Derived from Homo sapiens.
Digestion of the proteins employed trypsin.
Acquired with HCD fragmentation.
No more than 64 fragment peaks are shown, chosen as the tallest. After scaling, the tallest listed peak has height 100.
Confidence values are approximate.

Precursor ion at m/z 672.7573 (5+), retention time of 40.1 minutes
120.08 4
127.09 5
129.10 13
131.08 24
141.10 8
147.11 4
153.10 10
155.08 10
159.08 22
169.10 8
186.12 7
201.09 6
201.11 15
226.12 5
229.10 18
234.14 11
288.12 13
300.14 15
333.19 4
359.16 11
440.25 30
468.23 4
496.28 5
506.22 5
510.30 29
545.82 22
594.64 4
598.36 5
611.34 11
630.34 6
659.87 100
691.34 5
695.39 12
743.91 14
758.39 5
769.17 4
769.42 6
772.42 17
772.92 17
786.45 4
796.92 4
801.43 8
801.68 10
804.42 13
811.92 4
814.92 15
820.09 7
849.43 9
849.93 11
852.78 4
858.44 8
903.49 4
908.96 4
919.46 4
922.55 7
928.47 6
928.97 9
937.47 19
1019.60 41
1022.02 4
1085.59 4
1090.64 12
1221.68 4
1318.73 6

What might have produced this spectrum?
SAEAFGKIVAERPGTNSTGPAPMAPPRAPGPLSK (confident, 99%)

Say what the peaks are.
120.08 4 F immonium
127.09 5 int(PG-CO)
129.10 13 y1-H2O
131.08 24 a2
141.10 8 int(PA-CO)
147.11 4 y1
153.10 10 ?
155.08 10 int(PG)
159.08 22 b2
169.10 8 int(PA)
186.12 7 int(GK)
201.09 6 int(AE)
201.11 15 int(PM-CO)
226.12 5 int(GPA)
229.10 18 int(PM)
234.14 11 y2
288.12 13 b3
300.14 15 int(APM)
333.19 4 int(FGK)
359.16 11 b4
440.25 30 y13³⁺
468.23 4 int(PAPMA)
496.28 5 y15³⁺
506.22 5 b5
510.30 29 y10²⁺
545.82 22 y11²⁺
594.64 4 ?
598.36 5 y6
611.34 11 y12²⁺
630.34 6 b12²⁺
659.87 100 y13²⁺
691.34 5 b7
695.39 12 y14²⁺
743.91 14 y15²⁺
758.39 5 ?
769.17 4 ?
769.42 6 ?
772.42 17 y16²⁺
772.92 17 y16²⁺+i
786.45 4 ?
796.92 4 ?
801.43 8 ?
801.68 10 ?
804.42 13 b8
811.92 4 ?
814.92 15 b16²⁺
820.09 7 ?
849.43 9 b17-H2O²⁺
849.93 11 b17-H2O²⁺+i
852.78 4 y26³⁺
858.44 8 b17²⁺
903.49 4 b9
908.96 4 b18²⁺
919.46 4 ?
922.55 7 y9
928.47 6 b19-H2O²⁺
928.97 9 b19-NH3²⁺
937.47 19 b19²⁺
1019.60 41 y10
1022.02 4 ?
1085.59 4 ?
1090.64 12 y11
1221.68 4 y12
1318.73 6 y13

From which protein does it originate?
Transcription intermediary factor 1-beta (TRIM28, Q13263), residues 401 to 434.

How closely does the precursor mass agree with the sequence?
m/z calculated: 672.7564. Resulting error: +1.3 ppm.